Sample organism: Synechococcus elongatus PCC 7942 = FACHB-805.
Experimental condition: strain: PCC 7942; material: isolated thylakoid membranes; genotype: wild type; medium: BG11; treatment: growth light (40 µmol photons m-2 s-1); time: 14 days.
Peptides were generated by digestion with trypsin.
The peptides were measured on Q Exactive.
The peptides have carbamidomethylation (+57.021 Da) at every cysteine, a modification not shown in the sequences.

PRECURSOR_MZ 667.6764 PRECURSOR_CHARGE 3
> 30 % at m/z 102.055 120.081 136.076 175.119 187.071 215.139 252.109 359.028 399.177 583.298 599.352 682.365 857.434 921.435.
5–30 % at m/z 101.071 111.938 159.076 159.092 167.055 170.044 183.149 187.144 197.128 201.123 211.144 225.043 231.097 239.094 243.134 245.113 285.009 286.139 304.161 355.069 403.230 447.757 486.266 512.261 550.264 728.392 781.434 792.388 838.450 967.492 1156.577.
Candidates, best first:
#1 NHFLAVVGEIEELM(+15.99)VER - 0.99
Chemical formula: C88H141N23O28S | Error: +1.8 ppm | Cleavages seen: 14 of 16
What each peak is: imm(E) (102.055); imm(F) (120.081); internal GE-CO (159.076); y1 (175.119); internal GE (187.071); internal EI-CO (215.139); internal EI (243.134); b2 (252.109); internal VGE (286.139); y2 (304.161); b3 (399.177); y3 (403.230); y4-CH4SO (486.266); b4 (512.261); y4 (550.264); b5 (583.298); y5-CH4SO (599.352); b6 (682.365); y6-CH4SO (728.392); b7 (781.434); y6 (792.388); b8 (838.450); y7-CH4SO (857.434); y7 (921.435); b9 (967.492); y10-CH4SO (1156.577)